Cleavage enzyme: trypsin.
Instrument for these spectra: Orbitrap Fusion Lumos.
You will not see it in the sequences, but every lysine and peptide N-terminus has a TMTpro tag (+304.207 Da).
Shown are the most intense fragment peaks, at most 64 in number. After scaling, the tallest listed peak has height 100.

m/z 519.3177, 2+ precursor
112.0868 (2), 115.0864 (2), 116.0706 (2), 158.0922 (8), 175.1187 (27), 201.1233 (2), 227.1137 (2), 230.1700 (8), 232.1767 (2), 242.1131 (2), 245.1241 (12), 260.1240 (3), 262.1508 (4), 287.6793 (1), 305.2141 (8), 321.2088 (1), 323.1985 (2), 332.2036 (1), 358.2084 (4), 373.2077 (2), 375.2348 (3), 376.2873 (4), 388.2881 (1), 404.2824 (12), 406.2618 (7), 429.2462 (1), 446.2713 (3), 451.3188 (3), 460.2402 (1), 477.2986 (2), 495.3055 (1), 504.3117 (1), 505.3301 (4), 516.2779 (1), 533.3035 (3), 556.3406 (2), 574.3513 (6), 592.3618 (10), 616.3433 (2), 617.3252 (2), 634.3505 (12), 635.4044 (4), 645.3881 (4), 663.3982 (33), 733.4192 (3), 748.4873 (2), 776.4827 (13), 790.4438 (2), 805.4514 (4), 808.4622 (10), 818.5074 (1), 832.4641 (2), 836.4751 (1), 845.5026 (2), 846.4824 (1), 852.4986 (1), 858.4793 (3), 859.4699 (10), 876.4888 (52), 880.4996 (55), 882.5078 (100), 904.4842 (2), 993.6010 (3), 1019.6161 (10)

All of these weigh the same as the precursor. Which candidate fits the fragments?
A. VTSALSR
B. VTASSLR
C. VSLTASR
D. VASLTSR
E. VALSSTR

Answer: A
Matched ions (b and y): 11 for A, 7 for B, 5 for C, 5 for D and 3 for E.

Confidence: very strong
What each peak is:
112.09 → R-NH3 immonium
158.09 → y1-NH3
175.12 → y1
242.11 → internal TSA-H2O
245.12 → y2-NH3
260.12 → internal TSA
262.15 → y2
305.21 → cleaved tag
358.21 → y3-NH3
373.21 → internal TSAL
375.23 → y3
376.29 → a1
404.28 → b1
429.25 → y4-NH3
446.27 → y4
505.33 → b2
516.28 → y5-NH3
533.30 → y5
574.35 → b3-H2O
592.36 → b3
616.34 → y6-H2O
617.33 → y6-NH3
634.35 → y6
635.40 → a4
645.39 → b4-H2O
663.40 → b4
748.49 → a5
776.48 → b5
845.50 → b6-H2O